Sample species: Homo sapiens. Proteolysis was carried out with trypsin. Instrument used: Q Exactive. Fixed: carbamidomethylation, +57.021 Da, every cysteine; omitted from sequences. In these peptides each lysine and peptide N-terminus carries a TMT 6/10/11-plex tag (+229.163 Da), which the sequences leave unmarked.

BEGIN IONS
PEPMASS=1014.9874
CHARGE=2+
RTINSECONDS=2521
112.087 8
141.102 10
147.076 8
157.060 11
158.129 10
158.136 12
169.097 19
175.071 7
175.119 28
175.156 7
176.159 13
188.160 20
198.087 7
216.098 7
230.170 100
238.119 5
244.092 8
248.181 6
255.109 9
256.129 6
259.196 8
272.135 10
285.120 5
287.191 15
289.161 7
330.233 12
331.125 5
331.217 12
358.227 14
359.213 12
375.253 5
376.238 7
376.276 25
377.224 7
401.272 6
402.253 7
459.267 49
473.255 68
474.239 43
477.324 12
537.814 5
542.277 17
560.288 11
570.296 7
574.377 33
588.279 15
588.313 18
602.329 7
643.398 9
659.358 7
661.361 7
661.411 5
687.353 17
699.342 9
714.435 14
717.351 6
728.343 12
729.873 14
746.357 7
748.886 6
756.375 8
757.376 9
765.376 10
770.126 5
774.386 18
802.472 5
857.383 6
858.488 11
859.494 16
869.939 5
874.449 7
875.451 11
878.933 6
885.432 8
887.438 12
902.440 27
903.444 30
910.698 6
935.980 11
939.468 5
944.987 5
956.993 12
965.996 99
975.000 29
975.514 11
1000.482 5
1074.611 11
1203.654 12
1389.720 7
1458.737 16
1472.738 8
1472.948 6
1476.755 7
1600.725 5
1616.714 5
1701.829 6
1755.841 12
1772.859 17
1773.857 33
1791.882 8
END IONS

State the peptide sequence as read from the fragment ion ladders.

Precursor at m/z 1014.9874 and 2+, hence neutral mass 2027.960 Da.

Take water plus a proton (19.018) as the start and read the y series from the C-terminus:
y1 175.119: +156.101 = R
y2 289.161: +114.042 = N
y4 459.267: +170.106 = a gap, perhaps A + V, or G + L/I
y5 588.313: +129.046 = E
y6 717.351: +129.038 = E
y7 1074.611: +357.260 = K(+229.16)
y8 1203.654: +129.043 = E
y? 1389.720: +186.066 = a gap, perhaps W, or A + D, or E + G
Going from the last y ion to the whole peptide (MH+): 639.25 = a gap of unknown composition

b series (read from the N-terminus; start 1.007, a proton):
b1 287.191: +286.184 = G with the terminal +229.16
b2 358.227: +71.036 = A
b3 473.255: +115.028 = D

Across the two ladders, b 473.255 to the complement of y 1389.720: 167.00 = S(+79.97)

So far the sequence reads GADS[+79.9663]{186.066}EKEE{170.106}NR, with masses in place of the unread parts.

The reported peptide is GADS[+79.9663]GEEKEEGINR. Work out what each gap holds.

186.066: GE, 186.064 by calculation
170.106: GI, 170.106 by calculation
Total: 2027.957 Da calculated, 2027.960 Da from the precursor.

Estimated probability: 99%
Peaks accounted for: 112.087 -> imm R-NH3 | 175.119 -> y1 | 230.170 -> cleaved tag | 259.196 -> a1 | 272.135 -> y2-NH3 | 287.191 -> b1 | 289.161 -> y2 | 330.233 -> a2 | 358.227 -> b2 | 459.267 -> y4 | 473.255 -> b3 | 537.814 -> y7^2 | 542.277 -> b4-H3PO4 | 570.296 -> y5-H2O | 588.313 -> y5 | 602.329 -> y8^2 | 699.342 -> y6-H2O | 717.351 -> y6 | 728.343 -> b6-H3PO4 | 729.873 -> y11-H3PO4^2 | 765.376 -> b11-H3PO4^2 | 857.383 -> b7-H3PO4 | 878.933 -> b13-H3PO4^2 | 965.996 -> precursor-H3PO4^2 | 1074.611 -> y7 | 1203.654 -> y8 | 1389.720 -> y10 | 1458.737 -> y11-H3PO4 | 1472.738 -> b10-H3PO4